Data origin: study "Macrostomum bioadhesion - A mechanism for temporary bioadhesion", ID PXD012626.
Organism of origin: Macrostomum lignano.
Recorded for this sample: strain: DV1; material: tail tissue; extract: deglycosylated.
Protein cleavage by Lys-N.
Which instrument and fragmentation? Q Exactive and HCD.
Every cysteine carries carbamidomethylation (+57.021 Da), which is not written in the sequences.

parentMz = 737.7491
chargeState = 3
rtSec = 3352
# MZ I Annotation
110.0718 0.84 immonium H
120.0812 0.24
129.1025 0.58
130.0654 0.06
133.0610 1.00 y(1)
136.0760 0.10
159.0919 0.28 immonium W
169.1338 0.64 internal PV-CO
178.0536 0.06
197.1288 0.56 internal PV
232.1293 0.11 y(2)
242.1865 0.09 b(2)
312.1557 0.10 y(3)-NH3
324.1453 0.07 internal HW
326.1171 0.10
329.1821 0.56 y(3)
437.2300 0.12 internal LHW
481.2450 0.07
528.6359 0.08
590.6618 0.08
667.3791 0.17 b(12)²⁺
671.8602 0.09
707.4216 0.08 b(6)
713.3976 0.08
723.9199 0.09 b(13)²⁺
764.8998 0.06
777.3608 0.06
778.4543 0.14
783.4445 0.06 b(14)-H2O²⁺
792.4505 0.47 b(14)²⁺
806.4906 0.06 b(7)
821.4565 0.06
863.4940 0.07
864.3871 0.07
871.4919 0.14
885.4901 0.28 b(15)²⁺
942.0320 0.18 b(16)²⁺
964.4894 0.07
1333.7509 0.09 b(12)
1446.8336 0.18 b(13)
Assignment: IKTLNHVLDALDLHWIPVN
How sure: firm, 98%
Chemical formula: C103H163N27O27; Precursor error: +1.9 ppm; Matched intensity: 73%; Bond coverage: 10 of 18; Neutral mass: 2210.225 Da; Specificity: one end was not made by the enzyme